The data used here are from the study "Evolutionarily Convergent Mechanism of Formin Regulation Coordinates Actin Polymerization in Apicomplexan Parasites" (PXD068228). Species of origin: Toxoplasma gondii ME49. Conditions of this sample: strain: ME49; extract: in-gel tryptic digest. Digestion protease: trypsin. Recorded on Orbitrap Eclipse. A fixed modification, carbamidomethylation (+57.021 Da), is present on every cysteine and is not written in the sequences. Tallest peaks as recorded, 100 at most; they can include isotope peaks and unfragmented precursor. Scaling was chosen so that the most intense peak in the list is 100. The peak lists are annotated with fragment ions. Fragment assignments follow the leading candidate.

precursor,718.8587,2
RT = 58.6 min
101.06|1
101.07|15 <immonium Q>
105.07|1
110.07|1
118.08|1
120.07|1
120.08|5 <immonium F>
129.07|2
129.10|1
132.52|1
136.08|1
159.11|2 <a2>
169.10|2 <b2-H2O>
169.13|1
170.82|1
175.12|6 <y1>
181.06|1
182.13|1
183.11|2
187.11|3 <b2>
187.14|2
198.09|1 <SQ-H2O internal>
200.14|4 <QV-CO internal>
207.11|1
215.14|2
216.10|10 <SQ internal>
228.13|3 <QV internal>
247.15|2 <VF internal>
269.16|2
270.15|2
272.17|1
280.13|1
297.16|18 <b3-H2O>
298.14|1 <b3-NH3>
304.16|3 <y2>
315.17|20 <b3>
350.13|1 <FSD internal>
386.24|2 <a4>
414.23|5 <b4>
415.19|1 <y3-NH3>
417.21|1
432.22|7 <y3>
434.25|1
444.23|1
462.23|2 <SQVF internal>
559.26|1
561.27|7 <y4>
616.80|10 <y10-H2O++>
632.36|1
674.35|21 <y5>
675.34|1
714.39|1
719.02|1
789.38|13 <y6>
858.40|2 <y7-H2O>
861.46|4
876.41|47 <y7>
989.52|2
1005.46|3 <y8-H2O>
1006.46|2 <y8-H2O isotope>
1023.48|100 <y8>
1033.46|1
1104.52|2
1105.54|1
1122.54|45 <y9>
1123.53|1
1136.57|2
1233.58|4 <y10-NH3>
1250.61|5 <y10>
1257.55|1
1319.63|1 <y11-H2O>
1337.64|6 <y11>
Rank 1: VSQVFSDLEQER 0.90
Molecular formula: C61H97N17O23 | Monoisotopic mass: 1435.6943 Da | Bonds covered: 11 of 11 | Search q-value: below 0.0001 | Source protein: Aquarius, putative (TGME49_314410, S8G2P7) | Residues: 1400-1411 | Order not shown by the fragments: none